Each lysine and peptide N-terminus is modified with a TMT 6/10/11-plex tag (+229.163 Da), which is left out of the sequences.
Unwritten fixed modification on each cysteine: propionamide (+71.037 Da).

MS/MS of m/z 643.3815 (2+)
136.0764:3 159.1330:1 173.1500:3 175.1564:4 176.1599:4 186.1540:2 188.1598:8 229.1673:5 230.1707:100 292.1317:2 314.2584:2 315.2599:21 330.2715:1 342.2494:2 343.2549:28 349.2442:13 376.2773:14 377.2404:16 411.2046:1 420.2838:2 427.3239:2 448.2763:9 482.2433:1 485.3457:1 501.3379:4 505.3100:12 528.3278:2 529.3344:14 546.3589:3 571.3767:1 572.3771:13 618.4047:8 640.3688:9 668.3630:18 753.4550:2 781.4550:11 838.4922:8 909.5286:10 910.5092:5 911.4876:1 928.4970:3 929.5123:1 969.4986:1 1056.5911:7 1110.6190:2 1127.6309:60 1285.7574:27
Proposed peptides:
1) FAGYIEK - 0.98
Modifications: only the fixed ones
Elemental formula: C56[13C]8H98N10[15N]2O15
Monoisotopic mass: 1284.7484 Da
Mass error: +0.1 ppm
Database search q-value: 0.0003
Organism: Mus musculus
Annotated peaks:
230.1707 → whole tag
1285.7574 → prec
668.3630 → b4
377.2404 → b1
376.2773 → y1
349.2442 → a1
781.4550 → b5
909.5286 → y6
448.2763 → b2
640.3688 → a4
618.4047 → y3
838.4922 → y5
136.0764 → immonium Y
292.1317 → internal-AGY
420.2838 → a2
753.4550 → a5

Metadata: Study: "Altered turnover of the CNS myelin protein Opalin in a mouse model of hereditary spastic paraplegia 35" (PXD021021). The sample under study is from Mus musculus. Conditions of this sample: material: brain myelin; mixed conditions: wild type and FA2H knockout at 6, 13 and 17 months. Enzyme used for proteolysis: trypsin. Spectra were acquired on LTQ Orbitrap Velos. Where isotope peaks gave a fragment's charge, it was converted to its singly charged m/z.